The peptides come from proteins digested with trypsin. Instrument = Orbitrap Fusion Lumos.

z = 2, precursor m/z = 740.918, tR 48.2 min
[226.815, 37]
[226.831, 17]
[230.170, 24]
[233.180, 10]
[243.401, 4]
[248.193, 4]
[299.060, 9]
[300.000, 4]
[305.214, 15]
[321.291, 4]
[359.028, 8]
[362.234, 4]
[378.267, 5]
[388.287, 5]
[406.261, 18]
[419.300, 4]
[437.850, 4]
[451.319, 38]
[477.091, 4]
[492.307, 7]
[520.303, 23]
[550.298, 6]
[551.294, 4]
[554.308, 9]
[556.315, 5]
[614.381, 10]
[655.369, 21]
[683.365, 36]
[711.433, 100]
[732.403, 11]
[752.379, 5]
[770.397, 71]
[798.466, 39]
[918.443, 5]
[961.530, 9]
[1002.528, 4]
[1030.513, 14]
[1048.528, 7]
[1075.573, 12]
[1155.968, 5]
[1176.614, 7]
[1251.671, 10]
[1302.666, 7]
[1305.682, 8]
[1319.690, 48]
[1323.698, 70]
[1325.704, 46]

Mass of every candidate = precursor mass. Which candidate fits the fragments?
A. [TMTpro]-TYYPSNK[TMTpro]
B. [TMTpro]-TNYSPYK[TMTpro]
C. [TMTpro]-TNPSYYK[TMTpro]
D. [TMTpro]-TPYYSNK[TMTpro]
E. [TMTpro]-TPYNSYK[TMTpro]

(B)
Matched b and y ion counts: 5 for A, 11 for B, 7 for C, 4 for D and 5 for E.

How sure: 99%
Peak identities:
whole tag: 305.214
a1: 378.267
b1: 406.261
y1: 451.319
a2: 492.307
b2: 520.303
y2: 614.381
a3: 655.369
b3: 683.365
y3: 711.433
precursor-17(2+): 732.403
b4: 770.397
y4: 798.466
y5: 961.530
b6: 1030.513
y6: 1075.573